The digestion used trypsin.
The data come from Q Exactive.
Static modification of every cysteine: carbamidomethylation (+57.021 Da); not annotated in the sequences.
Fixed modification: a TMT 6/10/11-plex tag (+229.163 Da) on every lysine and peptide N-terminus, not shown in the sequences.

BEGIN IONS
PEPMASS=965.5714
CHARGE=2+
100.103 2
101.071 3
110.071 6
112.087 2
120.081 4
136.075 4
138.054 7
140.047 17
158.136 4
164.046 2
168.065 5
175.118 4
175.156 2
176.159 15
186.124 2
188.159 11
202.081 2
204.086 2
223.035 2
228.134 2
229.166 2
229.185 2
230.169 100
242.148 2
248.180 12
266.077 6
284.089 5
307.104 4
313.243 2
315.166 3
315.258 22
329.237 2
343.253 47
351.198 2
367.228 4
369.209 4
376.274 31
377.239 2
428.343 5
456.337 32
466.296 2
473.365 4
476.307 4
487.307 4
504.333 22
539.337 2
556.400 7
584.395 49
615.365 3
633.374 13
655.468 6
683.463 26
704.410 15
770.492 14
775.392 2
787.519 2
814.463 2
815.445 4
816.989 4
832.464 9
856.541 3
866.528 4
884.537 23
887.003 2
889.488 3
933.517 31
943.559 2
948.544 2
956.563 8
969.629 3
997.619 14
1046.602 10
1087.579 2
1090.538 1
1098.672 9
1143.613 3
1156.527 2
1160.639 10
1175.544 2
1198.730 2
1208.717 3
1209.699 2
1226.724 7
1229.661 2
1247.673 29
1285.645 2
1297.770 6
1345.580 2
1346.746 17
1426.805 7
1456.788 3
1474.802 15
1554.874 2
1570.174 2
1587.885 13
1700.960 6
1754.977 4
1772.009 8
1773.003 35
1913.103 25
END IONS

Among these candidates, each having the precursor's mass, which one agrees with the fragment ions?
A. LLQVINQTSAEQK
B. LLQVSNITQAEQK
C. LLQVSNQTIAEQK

It's B: LLQVSNITQAEQK. b and y ions that find a matching peak: 16 for A, 24 for B and 20 for C.

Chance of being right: 99%
Assignments: 101.071 [Q immonium], 202.081 [internal SN], 228.134 [internal QV], 230.169 [whole tag], 242.148 [internal LQ], 315.166 [internal QVS], 315.258 [a1], 343.253 [b1], 376.274 [y1], 428.343 [a2], 456.337 [b2], 487.307 [y2-NH3], 504.333 [y2], 556.400 [a3], 584.395 [b3], 615.365 [y3-H2O], 633.374 [y3], 655.468 [a4], 683.463 [b4], 704.410 [y4], 770.492 [b5], 814.463 [y5-H2O], 815.445 [y5-NH3], 832.464 [y5], 856.541 [a6], 866.528 [b6-H2O], 884.537 [b6], 933.517 [y6], 956.563 [parent-H2O^2], 969.629 [a7], 997.619 [b7], 1046.602 [y7], 1098.672 [b8], 1143.613 [y8-NH3], 1160.639 [y8], 1198.730 [a9], 1208.717 [b9-H2O], 1209.699 [b9-NH3], 1226.724 [b9], 1229.661 [y9-H2O], 1247.673 [y9], 1297.770 [b10], 1346.746 [y10], 1426.805 [b11], 1456.788 [y11-H2O], 1474.802 [y11], 1554.874 [b12], 1587.885 [y12]